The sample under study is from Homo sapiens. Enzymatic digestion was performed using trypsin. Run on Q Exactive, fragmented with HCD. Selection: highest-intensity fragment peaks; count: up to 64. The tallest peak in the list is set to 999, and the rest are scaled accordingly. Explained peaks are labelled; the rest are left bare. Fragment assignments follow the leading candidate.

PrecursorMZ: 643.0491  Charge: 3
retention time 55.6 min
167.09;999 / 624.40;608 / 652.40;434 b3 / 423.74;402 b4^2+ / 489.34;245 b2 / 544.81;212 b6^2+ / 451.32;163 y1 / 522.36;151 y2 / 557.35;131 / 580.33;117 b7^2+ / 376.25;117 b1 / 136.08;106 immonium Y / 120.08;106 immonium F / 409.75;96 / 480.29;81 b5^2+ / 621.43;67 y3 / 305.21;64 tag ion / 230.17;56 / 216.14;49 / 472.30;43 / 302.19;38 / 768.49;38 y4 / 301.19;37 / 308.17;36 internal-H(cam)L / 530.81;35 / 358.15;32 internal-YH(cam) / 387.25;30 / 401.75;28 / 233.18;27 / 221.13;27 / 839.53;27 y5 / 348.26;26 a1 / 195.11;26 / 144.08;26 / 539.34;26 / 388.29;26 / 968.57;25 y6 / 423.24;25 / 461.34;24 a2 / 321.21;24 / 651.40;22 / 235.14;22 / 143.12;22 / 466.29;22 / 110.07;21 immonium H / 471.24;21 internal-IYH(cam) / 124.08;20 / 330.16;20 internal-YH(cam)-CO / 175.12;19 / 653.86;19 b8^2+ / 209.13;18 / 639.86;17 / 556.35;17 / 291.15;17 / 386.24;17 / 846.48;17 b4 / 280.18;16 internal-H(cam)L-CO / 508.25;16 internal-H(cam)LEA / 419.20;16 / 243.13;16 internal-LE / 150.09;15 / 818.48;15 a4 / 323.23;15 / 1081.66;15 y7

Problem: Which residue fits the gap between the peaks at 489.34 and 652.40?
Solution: It works out to 163.06, which fits tyrosine (Y) (residue mass 163.06).

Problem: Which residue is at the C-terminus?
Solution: K (lysine).

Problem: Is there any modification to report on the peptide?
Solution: Yes. On the peptide: a TMTpro tag on the N-terminus, carbamidomethylation on H4 and a TMTpro tag on K11.

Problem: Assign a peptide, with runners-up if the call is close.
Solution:
1) (tmtpro)-AIYH(cam)LEAFVAK(tmtpro) (prob. 0.90)